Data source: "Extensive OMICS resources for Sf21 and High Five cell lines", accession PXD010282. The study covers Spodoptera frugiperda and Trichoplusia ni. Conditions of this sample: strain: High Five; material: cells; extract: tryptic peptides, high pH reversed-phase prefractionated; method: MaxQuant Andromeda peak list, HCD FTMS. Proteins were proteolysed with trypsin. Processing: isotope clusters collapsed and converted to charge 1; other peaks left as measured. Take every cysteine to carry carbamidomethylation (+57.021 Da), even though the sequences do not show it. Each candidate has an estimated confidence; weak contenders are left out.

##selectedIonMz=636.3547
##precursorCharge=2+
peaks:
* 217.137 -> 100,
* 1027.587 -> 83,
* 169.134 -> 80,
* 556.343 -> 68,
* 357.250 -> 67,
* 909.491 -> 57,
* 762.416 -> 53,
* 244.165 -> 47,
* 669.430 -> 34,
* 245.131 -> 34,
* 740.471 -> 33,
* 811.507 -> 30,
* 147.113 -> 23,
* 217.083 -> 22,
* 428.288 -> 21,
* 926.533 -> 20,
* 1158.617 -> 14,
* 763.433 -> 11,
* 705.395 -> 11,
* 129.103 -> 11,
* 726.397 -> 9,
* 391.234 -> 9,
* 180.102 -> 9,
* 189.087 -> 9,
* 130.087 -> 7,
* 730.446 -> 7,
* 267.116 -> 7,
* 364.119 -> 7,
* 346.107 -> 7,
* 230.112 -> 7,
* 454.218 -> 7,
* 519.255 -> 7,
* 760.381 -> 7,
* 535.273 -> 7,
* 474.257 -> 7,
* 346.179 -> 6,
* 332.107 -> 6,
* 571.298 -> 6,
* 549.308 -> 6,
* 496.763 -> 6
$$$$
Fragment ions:
129.103 y1-H2O
130.087 y1-NH3
147.113 y1
189.087 int TD-CO
217.083 int TD
217.137 a2
245.131 b2
346.179 b3
357.250 y3
428.288 y4
556.343 y6
571.298 y12-NH3++
669.430 y7
740.471 y8
811.507 y9
909.491 y10-NH3
926.533 y10
1027.587 y11
1158.617 y12
First choice: LMTDAALGAAPIK
Certainty: firm, 99%
Elemental formula: C56H98N14O17S
Precursor mass error: -0.5 ppm
Explained intensity: 67%
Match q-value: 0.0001
Precursor neutral mass: 1270.695 Da
Order not fixed by the main ion series: G8-A9, P11-I12